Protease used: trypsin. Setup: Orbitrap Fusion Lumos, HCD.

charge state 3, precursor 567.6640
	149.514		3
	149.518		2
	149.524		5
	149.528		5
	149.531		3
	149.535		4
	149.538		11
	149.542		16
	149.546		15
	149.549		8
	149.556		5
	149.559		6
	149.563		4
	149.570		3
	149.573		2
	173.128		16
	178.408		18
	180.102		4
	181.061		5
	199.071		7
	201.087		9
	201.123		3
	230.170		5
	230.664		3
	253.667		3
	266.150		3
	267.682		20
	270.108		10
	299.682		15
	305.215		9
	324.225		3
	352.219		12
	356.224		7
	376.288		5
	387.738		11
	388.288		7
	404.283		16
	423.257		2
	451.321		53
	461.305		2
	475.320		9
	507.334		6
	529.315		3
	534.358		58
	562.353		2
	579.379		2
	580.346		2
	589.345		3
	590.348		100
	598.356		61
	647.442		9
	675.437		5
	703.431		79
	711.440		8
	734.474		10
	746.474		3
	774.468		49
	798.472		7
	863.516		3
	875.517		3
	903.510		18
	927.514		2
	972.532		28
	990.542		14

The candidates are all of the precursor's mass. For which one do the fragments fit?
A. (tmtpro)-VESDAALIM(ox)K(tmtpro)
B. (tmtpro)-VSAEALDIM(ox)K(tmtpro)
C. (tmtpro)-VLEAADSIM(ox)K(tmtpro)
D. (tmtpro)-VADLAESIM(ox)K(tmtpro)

(tmtpro)-VADLAESIM(ox)K(tmtpro), candidate D. Ion matches (b and y): 7 for A, 9 for B, 9 for C and 14 for D.

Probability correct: 0.99
Labelled peaks: 451.321 (y1 +K(tmtpro)), 598.356 (y2 +M(ox)), 299.682 (y2²⁺), 711.440 (y3 +I), 356.224 (y3²⁺), 798.472 (y4 +S), 927.514 (y5 +E), 404.283 (b1 +(tmtpro)-V), 475.320 (b2 +A), 590.348 (b3 +D), 703.431 (b4 +L), 774.468 (b5 +A), 903.510 (b6 +E), 990.542 (b7 +S), 534.358 (y2-CH4SO), 580.346 (y2-H2O), 267.682 (y2-CH4SO²⁺), 647.442 (y3-CH4SO), 324.225 (y3-CH4SO²⁺), 734.474 (y4-CH4SO), 863.516 (y5-CH4SO), 972.532 (b7-H2O), 376.288 (a1), 562.353 (a3), 675.437 (a4), 746.474 (a5), 875.517 (a6), 173.128 (internal SI-CO), 201.087 (internal AE), 201.123 (internal SI), 305.215 (whole tag)